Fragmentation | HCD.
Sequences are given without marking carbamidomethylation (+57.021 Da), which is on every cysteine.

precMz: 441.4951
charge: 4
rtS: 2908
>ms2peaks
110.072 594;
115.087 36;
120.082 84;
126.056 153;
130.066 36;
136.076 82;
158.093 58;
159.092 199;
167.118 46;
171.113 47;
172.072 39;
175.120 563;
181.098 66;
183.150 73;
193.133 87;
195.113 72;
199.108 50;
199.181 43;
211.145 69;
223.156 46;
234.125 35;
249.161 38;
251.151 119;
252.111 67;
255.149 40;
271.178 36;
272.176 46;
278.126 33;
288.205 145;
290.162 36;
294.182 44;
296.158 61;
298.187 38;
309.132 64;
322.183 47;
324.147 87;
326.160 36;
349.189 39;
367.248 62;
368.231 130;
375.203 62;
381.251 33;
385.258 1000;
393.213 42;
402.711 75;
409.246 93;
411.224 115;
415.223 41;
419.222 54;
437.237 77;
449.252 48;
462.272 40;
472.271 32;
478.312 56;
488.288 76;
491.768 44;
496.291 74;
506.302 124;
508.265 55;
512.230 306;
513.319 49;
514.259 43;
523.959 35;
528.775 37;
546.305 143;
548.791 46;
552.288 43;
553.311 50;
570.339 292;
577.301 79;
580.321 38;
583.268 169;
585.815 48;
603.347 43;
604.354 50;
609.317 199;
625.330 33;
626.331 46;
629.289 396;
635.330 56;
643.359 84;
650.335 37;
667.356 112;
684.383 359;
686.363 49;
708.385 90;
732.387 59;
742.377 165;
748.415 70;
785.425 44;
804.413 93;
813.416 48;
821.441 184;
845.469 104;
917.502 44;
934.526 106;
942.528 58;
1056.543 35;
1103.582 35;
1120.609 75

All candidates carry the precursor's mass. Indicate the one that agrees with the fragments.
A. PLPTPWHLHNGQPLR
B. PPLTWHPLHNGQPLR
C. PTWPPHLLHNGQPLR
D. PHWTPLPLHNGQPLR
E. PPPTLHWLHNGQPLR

Choice E (PPPTLHWLHNGQPLR). A count of matched b and y ions gives 15 for A, 15 for B, 13 for C, 13 for D and 18 for E.

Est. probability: 0.99
Peaks accounted for: 175.120 y1, 288.205 y2, 385.258 y3, 193.133 y3²⁺, 513.319 y4, 570.339 y5, 684.383 y6, 821.441 y7, 411.224 y7²⁺, 934.526 y8, 1120.609 y9, 195.113 b2, 393.213 b4, 506.302 b5, 643.359 b6, 322.183 b6²⁺, 415.223 b7²⁺, 942.528 b8, 158.093 y1-NH3, 271.178 y2-NH3, 367.248 y3-H2O, 368.231 y3-NH3, 496.291 y4-NH3, 553.311 y5-NH3, 667.356 y6-NH3, 804.413 y7-NH3, 402.711 y7-NH3²⁺, 917.502 y8-NH3, 1103.582 y9-NH3, 552.288 y9-NH3²⁺, 375.203 b4-H2O, 488.288 b5-H2O, 167.118 a2, 437.237 parent-NH3⁴⁺, 171.113 PT-CO internal, 172.072 NG internal, 181.098 PT-H2O internal, 183.150 PL-CO internal, 199.108 PT internal, 211.145 PL internal, 223.156 LH-CO internal, 251.151 LH internal, 252.111 HN internal, 309.132 HNG internal, 324.147 HW internal, 409.246 PPTL internal, 449.252 PTLH internal, 546.305 PPTLH internal, 635.330 PTLHW internal, 732.387 PPTLHW internal, 748.415 PTLHWL internal, 110.072 H immonium, 159.092 W immonium